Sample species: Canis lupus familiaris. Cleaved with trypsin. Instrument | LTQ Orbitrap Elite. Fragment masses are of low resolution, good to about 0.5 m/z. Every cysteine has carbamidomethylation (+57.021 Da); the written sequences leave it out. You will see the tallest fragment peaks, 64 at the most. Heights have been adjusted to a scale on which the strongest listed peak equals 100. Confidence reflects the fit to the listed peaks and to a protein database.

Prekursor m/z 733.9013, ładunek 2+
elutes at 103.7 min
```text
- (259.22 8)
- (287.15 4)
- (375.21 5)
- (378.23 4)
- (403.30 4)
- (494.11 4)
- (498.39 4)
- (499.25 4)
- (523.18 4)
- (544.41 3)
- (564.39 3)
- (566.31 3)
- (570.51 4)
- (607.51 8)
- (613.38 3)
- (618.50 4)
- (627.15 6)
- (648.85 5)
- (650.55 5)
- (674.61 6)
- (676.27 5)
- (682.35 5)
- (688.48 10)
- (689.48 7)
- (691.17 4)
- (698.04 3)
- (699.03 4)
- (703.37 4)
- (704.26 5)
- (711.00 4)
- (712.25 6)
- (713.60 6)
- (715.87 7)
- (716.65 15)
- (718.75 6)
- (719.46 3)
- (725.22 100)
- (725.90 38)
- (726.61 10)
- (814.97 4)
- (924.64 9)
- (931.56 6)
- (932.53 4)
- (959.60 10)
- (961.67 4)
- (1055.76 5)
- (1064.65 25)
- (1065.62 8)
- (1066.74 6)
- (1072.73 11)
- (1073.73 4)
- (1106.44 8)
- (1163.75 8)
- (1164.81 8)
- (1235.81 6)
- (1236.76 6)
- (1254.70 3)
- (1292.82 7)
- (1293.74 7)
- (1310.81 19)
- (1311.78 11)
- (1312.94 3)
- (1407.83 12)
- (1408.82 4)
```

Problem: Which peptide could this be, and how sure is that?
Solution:
* RFVPLCSVLYGR: 99%

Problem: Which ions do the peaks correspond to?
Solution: y5 at 607.51 | y9 at 1064.65 | y10 at 1163.75 | y11 at 1310.81 | b3 at 403.30 | b5 at 613.38 | b8 at 959.60 | b9 at 1072.73 | b10 at 1235.81 | y11-NH3 at 1293.74 | b9-NH3 at 1055.76 | precursor-H2O 2+ at 725.22 | y9 13C at 1065.62 | b9 13C at 1073.73 | b10 13C at 1236.76 | y11 13C at 1311.78